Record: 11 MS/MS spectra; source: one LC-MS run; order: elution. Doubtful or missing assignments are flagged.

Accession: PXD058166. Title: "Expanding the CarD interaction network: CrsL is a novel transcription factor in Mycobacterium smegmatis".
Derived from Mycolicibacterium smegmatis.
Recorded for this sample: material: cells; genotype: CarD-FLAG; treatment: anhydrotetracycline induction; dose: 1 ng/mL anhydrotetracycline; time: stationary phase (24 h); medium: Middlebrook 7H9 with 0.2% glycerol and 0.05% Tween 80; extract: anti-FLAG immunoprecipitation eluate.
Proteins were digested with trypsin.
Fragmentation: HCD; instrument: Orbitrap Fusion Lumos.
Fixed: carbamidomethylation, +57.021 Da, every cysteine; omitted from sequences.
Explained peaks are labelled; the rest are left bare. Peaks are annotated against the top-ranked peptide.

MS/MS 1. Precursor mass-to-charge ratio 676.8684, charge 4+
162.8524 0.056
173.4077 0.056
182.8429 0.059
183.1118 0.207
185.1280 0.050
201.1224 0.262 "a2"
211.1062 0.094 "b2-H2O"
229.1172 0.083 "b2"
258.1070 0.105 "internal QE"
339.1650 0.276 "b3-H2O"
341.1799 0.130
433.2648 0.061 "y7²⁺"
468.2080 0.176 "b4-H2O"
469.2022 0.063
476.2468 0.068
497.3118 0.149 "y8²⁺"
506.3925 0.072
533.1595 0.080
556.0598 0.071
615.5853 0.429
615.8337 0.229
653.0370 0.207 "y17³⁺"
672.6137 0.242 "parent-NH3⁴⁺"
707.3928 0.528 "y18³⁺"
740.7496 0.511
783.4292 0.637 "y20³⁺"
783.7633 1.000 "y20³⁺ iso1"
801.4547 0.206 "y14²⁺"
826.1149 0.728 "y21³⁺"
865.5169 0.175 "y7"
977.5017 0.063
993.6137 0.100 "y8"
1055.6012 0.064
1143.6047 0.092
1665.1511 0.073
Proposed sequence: EVQEVYRAQGVSIHDKHIEVIVR
ID confidence: fairly high
Monoisotopic mass: 2703.4456 Da; Error: -0.4 ppm

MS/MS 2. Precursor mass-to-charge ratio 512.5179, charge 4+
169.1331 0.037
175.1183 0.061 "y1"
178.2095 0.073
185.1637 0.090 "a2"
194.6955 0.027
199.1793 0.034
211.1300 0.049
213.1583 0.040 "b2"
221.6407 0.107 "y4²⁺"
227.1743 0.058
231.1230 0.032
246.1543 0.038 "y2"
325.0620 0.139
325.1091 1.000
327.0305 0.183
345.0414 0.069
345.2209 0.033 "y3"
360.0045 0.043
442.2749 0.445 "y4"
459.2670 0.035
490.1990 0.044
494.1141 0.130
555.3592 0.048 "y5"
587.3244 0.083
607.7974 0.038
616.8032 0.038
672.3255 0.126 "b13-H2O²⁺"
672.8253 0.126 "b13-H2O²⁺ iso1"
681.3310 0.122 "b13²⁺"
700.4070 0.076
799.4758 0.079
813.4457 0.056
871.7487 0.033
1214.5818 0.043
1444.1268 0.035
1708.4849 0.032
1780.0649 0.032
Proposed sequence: IVASTHGHEVGWSMLPVAR
ID confidence: fairly high
Monoisotopic mass: 2046.0469 Da; Error: -2.2 ppm

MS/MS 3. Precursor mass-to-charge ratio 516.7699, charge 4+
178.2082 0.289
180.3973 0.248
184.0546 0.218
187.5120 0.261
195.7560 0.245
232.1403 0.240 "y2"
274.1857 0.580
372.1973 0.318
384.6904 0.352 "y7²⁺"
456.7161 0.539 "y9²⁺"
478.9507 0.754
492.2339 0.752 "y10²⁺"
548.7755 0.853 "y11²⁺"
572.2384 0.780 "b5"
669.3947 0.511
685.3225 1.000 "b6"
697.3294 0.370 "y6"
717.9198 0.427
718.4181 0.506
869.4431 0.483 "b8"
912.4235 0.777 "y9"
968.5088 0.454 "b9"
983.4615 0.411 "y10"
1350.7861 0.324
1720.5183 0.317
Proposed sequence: RDGDQILAVIAGSAVNHDGR
ID confidence: fairly high
Monoisotopic mass: 2063.0508 Da; Error: -0.2 ppm

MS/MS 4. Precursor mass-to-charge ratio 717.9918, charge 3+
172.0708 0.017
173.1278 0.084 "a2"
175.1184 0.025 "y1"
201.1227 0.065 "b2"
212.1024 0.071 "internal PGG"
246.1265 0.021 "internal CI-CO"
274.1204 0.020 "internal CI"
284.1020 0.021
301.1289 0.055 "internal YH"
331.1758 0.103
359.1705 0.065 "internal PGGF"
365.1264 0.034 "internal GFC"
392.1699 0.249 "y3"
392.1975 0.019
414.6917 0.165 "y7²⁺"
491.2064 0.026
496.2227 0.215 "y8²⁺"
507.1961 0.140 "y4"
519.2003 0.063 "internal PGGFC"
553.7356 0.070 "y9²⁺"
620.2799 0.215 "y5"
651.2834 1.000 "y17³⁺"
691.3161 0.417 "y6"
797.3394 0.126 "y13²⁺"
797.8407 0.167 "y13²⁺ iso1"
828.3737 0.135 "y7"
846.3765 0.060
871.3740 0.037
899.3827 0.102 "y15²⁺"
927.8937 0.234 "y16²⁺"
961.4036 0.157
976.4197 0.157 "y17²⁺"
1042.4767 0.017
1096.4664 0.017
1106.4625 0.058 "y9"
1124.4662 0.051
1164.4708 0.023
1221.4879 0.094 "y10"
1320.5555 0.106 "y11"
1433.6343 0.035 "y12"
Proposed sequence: LSPGGFCIVDDYHAIDGCR
ID confidence: high
Monoisotopic mass: 2150.9514 Da; Error: +1.0 ppm

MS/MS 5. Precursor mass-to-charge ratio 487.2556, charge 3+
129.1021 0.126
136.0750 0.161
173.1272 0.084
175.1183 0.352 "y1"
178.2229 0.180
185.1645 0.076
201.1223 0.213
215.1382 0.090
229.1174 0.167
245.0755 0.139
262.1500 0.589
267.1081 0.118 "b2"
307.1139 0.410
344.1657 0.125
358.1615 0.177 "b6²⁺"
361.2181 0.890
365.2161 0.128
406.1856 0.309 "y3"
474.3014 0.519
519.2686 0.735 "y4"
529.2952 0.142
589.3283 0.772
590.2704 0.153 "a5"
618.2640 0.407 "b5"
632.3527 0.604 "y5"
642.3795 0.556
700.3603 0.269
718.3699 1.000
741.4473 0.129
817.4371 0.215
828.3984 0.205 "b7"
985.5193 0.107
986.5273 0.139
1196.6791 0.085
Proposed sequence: EHFGFPLIICAR
ID confidence: high
Monoisotopic mass: 1458.7442 Da; Error: +0.5 ppm

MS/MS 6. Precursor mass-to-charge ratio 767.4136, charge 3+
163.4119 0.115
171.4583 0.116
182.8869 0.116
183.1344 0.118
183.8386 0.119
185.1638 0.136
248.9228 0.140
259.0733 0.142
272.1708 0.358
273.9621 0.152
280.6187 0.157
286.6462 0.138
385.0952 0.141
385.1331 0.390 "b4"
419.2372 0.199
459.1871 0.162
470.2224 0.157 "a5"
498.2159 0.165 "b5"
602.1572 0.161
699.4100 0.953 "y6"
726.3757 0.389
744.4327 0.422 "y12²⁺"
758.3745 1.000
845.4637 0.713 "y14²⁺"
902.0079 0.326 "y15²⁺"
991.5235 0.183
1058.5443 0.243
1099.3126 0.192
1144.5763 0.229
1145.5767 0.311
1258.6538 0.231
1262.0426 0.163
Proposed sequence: (-17.03)-QGTDLLSDIRLDYKPVVQTR
ID confidence: fairly high
Monoisotopic mass: 2299.2172 Da; Error: +0.8 ppm

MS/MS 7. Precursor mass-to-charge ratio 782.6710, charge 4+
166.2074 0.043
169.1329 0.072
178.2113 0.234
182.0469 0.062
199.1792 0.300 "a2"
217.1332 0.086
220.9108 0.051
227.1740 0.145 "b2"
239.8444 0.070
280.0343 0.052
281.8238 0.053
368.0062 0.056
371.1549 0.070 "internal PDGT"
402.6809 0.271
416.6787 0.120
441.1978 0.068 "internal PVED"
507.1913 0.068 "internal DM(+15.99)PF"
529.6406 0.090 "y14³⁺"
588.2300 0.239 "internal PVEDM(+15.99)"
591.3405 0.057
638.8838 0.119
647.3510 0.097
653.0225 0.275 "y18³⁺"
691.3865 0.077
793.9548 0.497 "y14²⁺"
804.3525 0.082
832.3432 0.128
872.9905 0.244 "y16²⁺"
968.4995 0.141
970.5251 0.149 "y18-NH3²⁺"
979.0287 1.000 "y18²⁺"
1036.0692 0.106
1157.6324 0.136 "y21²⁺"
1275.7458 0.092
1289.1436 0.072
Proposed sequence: ILPVEDM(+15.99)PFLPDGTPVDIILNTHGVPRR
ID confidence: low

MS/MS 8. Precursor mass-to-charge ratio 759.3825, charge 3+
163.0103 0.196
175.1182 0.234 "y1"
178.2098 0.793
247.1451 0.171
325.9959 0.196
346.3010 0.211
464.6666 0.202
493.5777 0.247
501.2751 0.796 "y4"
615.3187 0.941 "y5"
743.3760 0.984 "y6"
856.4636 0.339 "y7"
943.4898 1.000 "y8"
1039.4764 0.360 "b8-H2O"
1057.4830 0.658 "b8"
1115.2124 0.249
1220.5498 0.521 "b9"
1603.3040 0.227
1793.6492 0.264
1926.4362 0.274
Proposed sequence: ELDRWLDEYLSLQNPTQR
ID confidence: fairly high
Monoisotopic mass: 2275.1233 Da; Error: +1.0 ppm

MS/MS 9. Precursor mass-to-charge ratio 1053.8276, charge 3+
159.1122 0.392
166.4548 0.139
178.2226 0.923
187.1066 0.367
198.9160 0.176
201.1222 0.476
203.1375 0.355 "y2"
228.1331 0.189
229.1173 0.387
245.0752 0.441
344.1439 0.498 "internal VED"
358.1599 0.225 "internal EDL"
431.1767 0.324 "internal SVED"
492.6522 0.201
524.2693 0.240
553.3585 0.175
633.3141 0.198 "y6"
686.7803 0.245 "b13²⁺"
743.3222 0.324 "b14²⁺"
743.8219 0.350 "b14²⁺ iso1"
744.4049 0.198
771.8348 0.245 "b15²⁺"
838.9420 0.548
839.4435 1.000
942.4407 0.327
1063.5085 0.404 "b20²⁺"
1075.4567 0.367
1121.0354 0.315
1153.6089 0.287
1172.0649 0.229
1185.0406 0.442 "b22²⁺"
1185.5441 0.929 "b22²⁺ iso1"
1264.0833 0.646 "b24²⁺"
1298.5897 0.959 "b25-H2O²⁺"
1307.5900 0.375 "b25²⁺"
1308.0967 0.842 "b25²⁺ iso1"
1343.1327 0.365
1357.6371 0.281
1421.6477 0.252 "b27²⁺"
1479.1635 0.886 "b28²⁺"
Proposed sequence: DGDDEDLERAAANLGINLSRNESASVEDLA
ID confidence: fairly high
Monoisotopic mass: 3158.4600 Da; Error: +0.3 ppm

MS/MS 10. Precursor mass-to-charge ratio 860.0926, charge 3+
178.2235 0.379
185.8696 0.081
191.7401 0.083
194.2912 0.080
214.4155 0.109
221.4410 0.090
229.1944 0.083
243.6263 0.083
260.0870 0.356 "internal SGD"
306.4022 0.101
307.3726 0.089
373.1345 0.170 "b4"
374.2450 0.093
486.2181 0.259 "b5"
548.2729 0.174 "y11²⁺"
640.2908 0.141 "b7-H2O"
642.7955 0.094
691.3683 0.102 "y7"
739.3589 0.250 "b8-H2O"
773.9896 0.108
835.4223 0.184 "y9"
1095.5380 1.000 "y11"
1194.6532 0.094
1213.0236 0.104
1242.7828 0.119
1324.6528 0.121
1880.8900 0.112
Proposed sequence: (+42.01)-ASGDIATVANAELDLPYGSALTSSGR
ID confidence: low

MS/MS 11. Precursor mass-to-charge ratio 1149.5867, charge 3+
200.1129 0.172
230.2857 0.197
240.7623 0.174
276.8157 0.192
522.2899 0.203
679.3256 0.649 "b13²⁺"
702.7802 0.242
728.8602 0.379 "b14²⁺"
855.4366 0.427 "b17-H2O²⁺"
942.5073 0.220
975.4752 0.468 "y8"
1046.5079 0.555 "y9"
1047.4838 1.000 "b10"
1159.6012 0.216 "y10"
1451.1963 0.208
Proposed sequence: (+42.01)-TRPSTANGGYPNVVVTAVTATTSIAPDIESTWK
ID confidence: low